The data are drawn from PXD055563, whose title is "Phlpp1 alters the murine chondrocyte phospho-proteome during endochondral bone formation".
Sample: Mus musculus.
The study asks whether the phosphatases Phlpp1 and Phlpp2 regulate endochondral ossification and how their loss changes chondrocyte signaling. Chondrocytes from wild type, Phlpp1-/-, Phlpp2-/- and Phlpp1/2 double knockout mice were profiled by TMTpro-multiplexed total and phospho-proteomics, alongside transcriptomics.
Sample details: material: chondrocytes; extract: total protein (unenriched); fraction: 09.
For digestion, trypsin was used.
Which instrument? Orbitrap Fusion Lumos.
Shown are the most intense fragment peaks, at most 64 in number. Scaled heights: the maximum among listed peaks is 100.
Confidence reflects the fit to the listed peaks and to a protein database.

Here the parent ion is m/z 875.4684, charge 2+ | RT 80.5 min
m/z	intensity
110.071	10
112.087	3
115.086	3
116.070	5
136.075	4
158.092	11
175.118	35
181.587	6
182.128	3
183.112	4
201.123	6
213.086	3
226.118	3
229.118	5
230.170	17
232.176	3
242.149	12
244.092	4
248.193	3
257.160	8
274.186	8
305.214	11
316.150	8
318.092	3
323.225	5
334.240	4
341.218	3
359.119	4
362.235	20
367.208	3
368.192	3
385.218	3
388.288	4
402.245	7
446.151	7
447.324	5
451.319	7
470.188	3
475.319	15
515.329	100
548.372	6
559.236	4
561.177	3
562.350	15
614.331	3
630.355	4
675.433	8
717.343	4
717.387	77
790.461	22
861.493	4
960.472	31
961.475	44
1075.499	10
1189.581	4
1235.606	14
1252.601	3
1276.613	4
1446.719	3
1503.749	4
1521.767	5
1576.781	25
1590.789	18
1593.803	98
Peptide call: (tmtpro)-GLSLDAGDSDLQVR, very strong
Mods: a TMTpro tag on the N-terminus
Precursor error: -0.4 ppm
Source protein: Carbohydrate sulfotransferase 14 (Chst14, Q80V53)
Residues: 92-105
Order taken from the database: G7-D8
Peak labels:
Imm-R-17	112.087
y1-17	158.092
y1	175.118
internal LS-18	183.112
internal LS	201.123
internal LD	229.118
internal LQ	242.149
internal DAG	244.092
y2-17	257.160
y2	274.186
whole tag	305.214
internal SLD	316.150
internal DSD	318.092
a1	334.240
internal LQV	341.218
internal DAGD	359.119
b1	362.235
y3-17	385.218
y3	402.245
a2	447.324
b2	475.319
y4	515.329
b3	562.350
y5	630.355
b4	675.433
y6	717.387
b5	790.461
b6	861.493
y9	960.472
y10	1075.499
b10	1235.606